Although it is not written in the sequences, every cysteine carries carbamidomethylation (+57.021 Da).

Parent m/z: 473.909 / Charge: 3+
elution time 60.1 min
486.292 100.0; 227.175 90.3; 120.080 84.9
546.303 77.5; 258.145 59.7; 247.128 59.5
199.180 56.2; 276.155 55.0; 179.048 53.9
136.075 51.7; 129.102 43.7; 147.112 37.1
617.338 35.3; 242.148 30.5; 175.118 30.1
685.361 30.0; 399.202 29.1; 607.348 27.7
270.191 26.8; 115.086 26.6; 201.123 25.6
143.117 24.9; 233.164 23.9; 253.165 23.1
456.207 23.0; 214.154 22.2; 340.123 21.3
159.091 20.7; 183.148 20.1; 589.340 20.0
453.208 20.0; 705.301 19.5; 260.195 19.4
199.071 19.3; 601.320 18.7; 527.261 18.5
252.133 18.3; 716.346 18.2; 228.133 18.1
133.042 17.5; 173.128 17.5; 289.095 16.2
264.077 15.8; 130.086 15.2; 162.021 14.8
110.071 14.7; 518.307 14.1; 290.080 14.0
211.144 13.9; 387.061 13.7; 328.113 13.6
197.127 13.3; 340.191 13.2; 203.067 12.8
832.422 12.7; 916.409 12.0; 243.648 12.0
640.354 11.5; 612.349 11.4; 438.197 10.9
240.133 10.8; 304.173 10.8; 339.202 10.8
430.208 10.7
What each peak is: 147.112 y1 +K; 276.155 y2 +E; 486.292 y4 +PL; 243.648 y4^2; 601.320 y5 +D; 716.346 y6 +D; 270.191 b2 +LR; 546.303 b4 +FE; 617.338 b5 +A; 129.102 y1-H2O; 130.086 y1-NH3; 258.145 y2-H2O; 253.165 b2-NH3; 916.409 b8-H2O; 518.307 a4; 328.113 internal DDP; 120.080 imm(F)
Best match: LRFEASDDPLEK
Match probability: 99%
Mods: none
Elemental formula: C62H98N16O22
Monoisotopic mass: 1418.7042 Da
Matched intensity: 37%
Bonds covered: 8 of 11
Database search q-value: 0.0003
From protein: ABC transporter G family member 11 (ABCG11, Q8RXN0)
Species: Arabidopsis thaliana
Stretches of unproven order: L1-R2, F3-E4, P9-L10

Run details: In terms of species, the sample is from Arabidopsis thaliana. Sample conditions: genotype: PRR9:PRR9-GFP transgenic; material: seedlings; treatment: blue light 40 µmol m-2 s-1; time: 5 h blue light from ZT0 (ZT5); medium: MS medium with 3% sucrose; extract: GFP-Trap immunoprecipitation of PRR9-GFP, on-bead trypsin digest. The protein sample was treated with trypsin for digestion. MS/MS on Orbitrap Fusion Lumos, fragmentation by HCD.